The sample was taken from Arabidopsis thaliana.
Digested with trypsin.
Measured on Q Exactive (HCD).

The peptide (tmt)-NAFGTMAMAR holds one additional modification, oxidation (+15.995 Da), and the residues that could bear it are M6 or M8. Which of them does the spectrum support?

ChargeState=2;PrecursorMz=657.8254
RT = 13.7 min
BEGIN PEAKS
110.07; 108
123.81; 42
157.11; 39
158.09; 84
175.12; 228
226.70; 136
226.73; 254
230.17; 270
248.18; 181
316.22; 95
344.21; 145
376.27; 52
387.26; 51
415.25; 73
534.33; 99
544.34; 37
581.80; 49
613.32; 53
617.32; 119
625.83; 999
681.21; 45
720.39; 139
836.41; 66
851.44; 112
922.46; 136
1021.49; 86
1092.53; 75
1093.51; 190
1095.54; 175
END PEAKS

Placement on M8 fits b6 at 851.44 and b7 at 922.46; placement on M6 does not. M8 is the modified position, so the peptide reads (tmt)-NAFGTMAM(ox)AR.

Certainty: probable, 85%
Also possible: (tmt)-NAFGTM(ox)AMAR, outside chance, 15%
Peak labels, taking the likeliest candidate: 175.12 -> y1, 344.21 -> b1, 415.25 -> b2, 720.39 -> b5, 851.44 -> b6, 922.46 -> b7, 157.11 -> y1-18, 158.09 -> y1-17, 836.41 -> y8-64, 316.22 -> a1, 387.26 -> a2, 534.33 -> a3, 625.83 -> parent-64^2, 230.17 -> cleaved tag